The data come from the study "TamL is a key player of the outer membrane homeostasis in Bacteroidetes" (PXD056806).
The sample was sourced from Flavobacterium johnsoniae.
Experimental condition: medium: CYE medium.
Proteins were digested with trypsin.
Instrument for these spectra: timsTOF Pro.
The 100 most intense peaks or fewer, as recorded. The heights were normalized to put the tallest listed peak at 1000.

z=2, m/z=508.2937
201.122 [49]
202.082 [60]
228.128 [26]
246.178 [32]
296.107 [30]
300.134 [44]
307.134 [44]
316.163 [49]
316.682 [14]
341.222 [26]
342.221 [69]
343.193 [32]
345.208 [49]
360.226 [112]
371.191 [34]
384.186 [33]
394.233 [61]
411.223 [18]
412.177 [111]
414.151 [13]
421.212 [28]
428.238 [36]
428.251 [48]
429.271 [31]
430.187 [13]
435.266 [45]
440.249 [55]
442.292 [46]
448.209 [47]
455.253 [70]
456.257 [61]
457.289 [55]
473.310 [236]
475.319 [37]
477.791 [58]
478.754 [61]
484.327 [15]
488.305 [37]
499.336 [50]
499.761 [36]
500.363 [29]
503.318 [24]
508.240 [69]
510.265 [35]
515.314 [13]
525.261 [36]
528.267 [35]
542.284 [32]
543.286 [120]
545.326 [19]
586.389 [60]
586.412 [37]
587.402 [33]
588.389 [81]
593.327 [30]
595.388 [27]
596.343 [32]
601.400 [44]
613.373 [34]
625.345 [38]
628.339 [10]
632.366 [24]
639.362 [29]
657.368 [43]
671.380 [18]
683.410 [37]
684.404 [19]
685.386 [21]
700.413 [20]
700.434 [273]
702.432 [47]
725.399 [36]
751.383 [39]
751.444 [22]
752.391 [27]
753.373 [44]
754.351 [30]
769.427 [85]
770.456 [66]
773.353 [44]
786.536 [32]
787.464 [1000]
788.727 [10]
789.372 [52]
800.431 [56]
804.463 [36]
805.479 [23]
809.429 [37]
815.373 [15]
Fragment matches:
ion	m/z
y_2	246.18
y_3	360.23
y_4	473.31
y_5	586.39
y_6	700.43
y_7	787.46
y_7++	394.23
b_4	430.19
b_5	543.29
y_3-NH3	343.19
y_6-NH3	683.41
b_4-H2O	412.18
b_5-H2O	525.26
b_7-NH3	753.37
a_2	201.12
internal-SN	202.08
internal-ISNI	428.25
Peptide: DISNIINVK
Confidence in the match: 99%
Chemical formula: C44H78N12O15; Mass error: +1.9 ppm; Backbone bonds with an ion: 6 of 8; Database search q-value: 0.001; Neutral mass: 1014.573 Da; Order taken from the database: D1-I2, V8-K9